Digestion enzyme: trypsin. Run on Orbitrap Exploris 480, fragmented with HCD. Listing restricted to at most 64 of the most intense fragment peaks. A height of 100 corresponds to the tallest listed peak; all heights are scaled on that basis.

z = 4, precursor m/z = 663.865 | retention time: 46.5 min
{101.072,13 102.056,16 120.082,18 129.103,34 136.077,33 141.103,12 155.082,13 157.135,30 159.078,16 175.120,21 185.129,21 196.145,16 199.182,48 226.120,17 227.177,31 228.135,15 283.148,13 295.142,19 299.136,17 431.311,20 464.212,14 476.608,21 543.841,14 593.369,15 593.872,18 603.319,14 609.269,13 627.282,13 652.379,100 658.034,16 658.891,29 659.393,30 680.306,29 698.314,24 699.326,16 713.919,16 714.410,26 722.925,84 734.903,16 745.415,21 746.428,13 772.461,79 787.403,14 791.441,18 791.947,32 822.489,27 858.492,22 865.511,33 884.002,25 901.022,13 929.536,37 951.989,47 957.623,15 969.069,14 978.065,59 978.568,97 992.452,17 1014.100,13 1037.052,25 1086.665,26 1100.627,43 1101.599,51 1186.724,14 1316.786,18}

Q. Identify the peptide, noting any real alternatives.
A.
  TGSAFYAPGASVVQMVEAVLKDKKR [near certain]

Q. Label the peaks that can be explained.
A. {"y1": 175.120, "y3": 431.311, "y8": 957.623, "y9": 1086.665, "y9++": 543.841, "y10++": 593.369, "y11": 1316.786, "y11++": 658.891, "y12++": 722.925, "y13++": 772.461, "y15++": 865.511, "y16++": 901.022, "y17++": 929.536, "y18++": 978.065, "y18+++": 652.379, "b2": 159.078, "b5": 464.212, "b6": 627.282, "b7": 698.314, "y12-H2O++": 713.919, "y12-NH3++": 714.410, "y18-H2O++": 969.069, "b4-H2O": 299.136, "b6-H2O": 609.269, "b7-H2O": 680.306, "b11-H2O": 992.452, "internal PG": 155.082, "internal APG": 226.120, "internal VQ": 228.135, "imm. Q": 101.072, "imm. E": 102.056, "imm. F": 120.082, "imm. Y": 136.077, "y10++ iso1": 593.872, "y11++ iso1": 659.393, "y18++ iso1": 978.568}

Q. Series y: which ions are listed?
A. y1, y3, y8, y9, y10, y11, y12, y13, y15, y16, y17 and y18.